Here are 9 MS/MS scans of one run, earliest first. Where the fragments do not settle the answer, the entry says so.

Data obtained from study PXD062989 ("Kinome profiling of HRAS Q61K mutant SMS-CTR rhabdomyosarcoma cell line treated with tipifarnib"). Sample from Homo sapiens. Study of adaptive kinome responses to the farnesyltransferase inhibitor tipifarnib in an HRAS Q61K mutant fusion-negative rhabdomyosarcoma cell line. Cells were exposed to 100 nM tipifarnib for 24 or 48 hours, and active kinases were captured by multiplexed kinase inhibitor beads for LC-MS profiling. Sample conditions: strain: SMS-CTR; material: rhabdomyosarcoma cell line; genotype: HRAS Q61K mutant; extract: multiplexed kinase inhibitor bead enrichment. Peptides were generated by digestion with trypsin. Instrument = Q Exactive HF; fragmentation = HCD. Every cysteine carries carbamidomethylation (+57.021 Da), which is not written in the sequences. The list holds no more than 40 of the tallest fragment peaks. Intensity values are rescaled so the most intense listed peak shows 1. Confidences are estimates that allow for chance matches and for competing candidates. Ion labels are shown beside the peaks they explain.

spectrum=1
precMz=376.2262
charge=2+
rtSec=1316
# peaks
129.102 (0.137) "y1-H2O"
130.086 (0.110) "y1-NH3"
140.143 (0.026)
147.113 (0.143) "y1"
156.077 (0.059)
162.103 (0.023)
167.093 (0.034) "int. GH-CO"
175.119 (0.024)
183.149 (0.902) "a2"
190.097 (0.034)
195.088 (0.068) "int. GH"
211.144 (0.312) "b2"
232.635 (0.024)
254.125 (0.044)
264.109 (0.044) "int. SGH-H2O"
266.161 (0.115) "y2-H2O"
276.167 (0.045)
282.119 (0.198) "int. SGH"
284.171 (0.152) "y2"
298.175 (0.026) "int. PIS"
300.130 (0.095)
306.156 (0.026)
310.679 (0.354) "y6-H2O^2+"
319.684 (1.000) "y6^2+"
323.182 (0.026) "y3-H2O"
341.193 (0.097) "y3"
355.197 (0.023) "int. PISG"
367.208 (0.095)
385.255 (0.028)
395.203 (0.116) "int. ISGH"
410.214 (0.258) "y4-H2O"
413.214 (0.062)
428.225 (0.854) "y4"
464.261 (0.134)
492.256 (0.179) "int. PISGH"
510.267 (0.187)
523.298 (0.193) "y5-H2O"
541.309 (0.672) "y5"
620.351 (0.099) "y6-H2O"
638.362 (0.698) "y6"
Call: LPISGHK, 0.99
Error: -1.3 ppm
Cleavages seen: 6 of 6
Peptide ends: one end was not made by the enzyme

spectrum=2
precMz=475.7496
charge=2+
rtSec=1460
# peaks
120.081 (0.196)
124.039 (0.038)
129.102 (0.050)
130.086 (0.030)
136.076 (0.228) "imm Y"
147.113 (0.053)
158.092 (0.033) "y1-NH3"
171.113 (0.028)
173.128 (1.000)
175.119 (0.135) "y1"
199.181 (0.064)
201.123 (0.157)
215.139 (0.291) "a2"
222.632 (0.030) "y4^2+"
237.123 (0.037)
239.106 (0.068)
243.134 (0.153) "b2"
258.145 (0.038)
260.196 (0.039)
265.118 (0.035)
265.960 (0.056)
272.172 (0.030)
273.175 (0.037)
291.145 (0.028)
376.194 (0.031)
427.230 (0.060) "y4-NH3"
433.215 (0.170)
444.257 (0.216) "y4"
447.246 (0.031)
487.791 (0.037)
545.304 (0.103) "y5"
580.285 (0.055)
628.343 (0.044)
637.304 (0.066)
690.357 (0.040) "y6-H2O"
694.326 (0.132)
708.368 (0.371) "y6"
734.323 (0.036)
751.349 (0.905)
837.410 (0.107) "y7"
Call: LEYTPTAR, 0.99
Error: -2.4 ppm
Cleavages seen: 5 of 7
Peptide ends: one end was not made by the enzyme

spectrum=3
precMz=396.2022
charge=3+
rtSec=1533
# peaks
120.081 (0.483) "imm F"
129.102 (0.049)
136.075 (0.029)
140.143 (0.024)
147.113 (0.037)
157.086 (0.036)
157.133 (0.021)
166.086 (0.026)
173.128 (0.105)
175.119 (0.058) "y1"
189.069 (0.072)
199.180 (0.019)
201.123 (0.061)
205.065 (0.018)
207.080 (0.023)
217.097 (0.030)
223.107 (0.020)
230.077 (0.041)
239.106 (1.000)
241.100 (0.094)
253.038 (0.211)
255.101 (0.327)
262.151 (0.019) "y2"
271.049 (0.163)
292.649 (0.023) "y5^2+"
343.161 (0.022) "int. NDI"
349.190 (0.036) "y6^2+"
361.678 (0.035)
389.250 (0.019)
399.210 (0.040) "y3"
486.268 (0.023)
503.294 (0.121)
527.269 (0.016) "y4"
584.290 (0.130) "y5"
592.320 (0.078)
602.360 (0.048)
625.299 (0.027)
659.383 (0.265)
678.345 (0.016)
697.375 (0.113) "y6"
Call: FNDILGQHSR, 0.90
Error: -3.6 ppm
Cleavages seen: 6 of 9
Peptide ends: one end was not made by the enzyme

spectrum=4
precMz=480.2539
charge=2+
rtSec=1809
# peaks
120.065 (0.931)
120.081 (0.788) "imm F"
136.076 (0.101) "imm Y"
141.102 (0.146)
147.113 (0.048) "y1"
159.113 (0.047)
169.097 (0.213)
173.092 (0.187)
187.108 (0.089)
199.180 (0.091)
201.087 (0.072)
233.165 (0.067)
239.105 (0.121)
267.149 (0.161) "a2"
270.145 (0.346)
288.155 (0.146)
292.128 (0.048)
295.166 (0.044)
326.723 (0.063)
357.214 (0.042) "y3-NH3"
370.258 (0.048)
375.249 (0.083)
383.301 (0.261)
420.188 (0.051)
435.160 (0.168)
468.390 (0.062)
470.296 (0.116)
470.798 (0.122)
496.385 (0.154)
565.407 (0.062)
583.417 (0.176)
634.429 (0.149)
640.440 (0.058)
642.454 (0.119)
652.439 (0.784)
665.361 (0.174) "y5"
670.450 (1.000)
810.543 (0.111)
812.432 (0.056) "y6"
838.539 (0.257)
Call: FFYQQVK, 0.65; none of these, 0.35

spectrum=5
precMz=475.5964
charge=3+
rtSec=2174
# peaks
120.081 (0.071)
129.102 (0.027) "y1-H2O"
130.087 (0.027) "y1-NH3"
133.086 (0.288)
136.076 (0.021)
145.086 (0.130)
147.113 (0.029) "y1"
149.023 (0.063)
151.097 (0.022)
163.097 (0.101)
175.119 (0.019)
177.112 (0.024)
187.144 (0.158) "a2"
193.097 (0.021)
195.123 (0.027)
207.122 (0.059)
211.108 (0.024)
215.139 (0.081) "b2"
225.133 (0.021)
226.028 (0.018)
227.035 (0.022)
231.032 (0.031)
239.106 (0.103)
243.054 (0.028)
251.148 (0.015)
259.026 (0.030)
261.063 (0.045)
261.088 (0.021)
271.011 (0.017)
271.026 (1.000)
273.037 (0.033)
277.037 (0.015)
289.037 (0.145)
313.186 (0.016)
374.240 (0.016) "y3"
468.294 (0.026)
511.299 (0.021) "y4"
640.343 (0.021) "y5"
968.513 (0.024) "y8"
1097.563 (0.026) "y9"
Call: ITLETNIEHNLK, 0.90
Error: +0.2 ppm
Cleavages seen: 7 of 11
Peptide ends: one end was not made by the enzyme

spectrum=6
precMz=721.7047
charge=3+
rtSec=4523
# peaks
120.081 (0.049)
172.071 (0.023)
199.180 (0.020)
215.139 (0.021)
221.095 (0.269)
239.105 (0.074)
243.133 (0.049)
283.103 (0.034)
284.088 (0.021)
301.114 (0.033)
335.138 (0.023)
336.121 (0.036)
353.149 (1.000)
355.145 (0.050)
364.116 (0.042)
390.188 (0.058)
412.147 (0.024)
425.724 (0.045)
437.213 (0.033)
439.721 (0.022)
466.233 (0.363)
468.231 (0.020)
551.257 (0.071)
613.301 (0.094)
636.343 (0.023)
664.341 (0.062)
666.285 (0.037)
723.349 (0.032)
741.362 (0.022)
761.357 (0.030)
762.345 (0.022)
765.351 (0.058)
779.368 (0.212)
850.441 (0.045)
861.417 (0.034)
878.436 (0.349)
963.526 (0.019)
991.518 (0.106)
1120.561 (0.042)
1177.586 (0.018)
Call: unassigned

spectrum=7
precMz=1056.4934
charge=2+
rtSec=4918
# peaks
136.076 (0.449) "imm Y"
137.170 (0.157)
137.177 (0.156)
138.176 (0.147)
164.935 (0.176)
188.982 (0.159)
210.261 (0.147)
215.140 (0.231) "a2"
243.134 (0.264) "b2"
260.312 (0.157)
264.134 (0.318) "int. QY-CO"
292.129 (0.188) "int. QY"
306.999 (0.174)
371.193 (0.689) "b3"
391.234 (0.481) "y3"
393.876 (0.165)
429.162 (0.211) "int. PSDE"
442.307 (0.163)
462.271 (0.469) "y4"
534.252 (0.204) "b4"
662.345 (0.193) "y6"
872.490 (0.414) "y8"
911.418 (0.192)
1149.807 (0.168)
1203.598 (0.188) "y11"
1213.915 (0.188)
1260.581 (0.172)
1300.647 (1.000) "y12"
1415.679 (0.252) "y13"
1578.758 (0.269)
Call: LEQYYDPSDEPIAEAPFK, 0.99
Error: -0.6 ppm
Cleavages seen: 10 of 17
Peptide ends: one end was not made by the enzyme

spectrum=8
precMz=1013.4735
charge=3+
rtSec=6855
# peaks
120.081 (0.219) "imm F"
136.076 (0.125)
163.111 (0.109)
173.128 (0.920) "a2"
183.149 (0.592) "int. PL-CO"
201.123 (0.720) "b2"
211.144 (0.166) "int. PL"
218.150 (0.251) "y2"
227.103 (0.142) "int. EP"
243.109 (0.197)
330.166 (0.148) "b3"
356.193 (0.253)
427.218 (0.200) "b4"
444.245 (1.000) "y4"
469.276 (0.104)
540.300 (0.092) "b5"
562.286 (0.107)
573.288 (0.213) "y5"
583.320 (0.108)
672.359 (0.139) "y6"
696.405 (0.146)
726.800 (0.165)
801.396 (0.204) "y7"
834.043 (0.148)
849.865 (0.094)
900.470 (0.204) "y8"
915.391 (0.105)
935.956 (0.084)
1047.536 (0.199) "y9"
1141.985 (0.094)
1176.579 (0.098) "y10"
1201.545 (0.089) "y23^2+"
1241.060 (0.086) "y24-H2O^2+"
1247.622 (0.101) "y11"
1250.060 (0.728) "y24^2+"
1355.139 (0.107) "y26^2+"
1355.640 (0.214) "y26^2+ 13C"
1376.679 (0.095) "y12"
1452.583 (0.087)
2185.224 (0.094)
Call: SLEPLPSSGPDFGGLGEEAEFVEVEPEAK and a sodium ion in place of a proton (+21.982 Da), position not fixed by the fragments, 0.90

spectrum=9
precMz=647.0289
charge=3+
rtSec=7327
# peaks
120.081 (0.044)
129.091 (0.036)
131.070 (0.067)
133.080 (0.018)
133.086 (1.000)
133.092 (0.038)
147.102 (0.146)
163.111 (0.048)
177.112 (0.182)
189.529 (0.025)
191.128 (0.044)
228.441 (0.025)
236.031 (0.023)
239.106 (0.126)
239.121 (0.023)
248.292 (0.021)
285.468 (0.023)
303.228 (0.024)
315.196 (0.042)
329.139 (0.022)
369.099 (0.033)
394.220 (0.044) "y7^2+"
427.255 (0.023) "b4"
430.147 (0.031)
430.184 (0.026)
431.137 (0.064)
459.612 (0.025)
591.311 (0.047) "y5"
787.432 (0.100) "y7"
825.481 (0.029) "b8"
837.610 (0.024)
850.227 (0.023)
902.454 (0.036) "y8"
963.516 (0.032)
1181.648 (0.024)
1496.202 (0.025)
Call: LLEAILDGIVDPVDSTLR, 0.90
Error: -1.3 ppm
Cleavages seen: 5 of 17
Peptide ends: one end was not made by the enzyme